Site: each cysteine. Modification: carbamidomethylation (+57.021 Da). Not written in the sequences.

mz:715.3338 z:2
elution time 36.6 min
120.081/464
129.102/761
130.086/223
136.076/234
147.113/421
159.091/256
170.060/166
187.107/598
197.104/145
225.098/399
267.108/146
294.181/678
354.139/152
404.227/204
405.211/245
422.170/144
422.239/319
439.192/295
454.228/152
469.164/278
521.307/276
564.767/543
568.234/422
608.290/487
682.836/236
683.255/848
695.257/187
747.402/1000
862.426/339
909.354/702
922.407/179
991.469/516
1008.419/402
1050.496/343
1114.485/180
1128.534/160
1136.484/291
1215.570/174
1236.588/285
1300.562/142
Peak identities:
- 747.402: y6
- 683.255: b6
- 129.102: y1-18
- 909.354: b8
- 294.181: y2
- 187.107: a2
- 564.767: y9(2+)
- 991.469: y8
- 608.290: y10(2+)
- 120.081: imm F
- 568.234: b5
- 147.113: y1
- 1008.419: b9
- 225.098: int(SH)
- 862.426: y7
- 422.239: y3
- 439.192: b4
- 1136.484: b10
- 469.164: int(SHED)
- 521.307: y4
- 405.211: y3-17
- 130.086: y1-17
- 404.227: y3-18
- 1215.570: y10
- 1128.534: y9
- 354.139: int(SHE)
- 454.228: int(PEVQ)
- 267.108: int(HE)
- 197.104: int(SH-28)
Peptide call: DVSHEDPEVQFK
Reliability: 99%
Lower-ranked matches: n/a
PTMs: none | Formula: C62H92N16O23 | Calculated mass: 1428.6521 Da | Error: +0.6 ppm | Matched intensity: 83% | Backbone bonds with an ion: 9 of 11 | Measured neutral mass: 1428.653 Da | Termini: one end was not made by the enzyme

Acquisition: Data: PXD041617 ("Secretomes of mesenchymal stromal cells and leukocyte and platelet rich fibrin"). This sample is of Homo sapiens origin. Conditioned media (48 h supplement-free culture or L-PRF), 3 kDa ultrafiltration, BCA assay, 10 µg protein trypsin digested; 0.5 µg peptides on Ultimate 3000 nano-LC with Orbitrap Exploris 480, label-free quantitation. Sample conditions: material: L-PRF conditioned medium; extract: conditioned medium, 3 kDa ultrafiltration. Proteins were digested with trypsin. Fragment ions were generated by HCD.